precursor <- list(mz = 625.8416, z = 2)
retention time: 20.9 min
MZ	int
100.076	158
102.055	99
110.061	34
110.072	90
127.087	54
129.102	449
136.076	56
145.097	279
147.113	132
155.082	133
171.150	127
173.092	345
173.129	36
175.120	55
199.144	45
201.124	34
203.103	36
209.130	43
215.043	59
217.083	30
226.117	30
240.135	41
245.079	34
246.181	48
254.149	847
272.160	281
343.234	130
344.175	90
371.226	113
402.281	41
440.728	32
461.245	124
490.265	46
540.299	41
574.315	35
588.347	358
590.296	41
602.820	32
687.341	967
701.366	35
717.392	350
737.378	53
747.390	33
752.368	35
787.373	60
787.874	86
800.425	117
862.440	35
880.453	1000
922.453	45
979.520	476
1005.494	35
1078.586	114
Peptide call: ATVVYQ(deam)GERVK (99%)
Modified residues: deamidation on Q6 | Elemental formula: C55H91N15O18 | Theoretical neutral mass: 1249.6667 Da | Explained intensity: 70% | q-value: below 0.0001 | Source protein: Beta-2-glycoprotein 1 (APOH, P02749) | Position in protein: 271-281 | Precursor neutral mass: 1249.669 Da | Residues the ladder does not order: A1-T2, G7-E8
What each peak is:
102.055	Imm-E
129.102	y1-H2O
136.076	Imm-Y
145.097	a2
147.113	y1
155.082	b2-H2O
171.150	VV-CO internal
173.092	b2
173.129	TV-CO internal
199.144	VV internal
201.124	TV internal
246.181	y2
254.149	b3-H2O
272.160	b3
343.234	a4
371.226	b4
402.281	y3
440.728	y7^2+
490.265	y8^2+
588.347	y5
717.392	y6
862.440	y7-H2O
880.453	y7
979.520	y8
1005.494	b9
1078.586	y9

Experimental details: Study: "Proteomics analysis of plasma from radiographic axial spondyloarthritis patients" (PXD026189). The sample originates from Homo sapiens. Sample conditions: material: depleted plasma; treatment: adalimumab; clinical group: axial spondyloarthritis, non-responder. The digesting enzyme was trypsin. Measured on Q Exactive HF.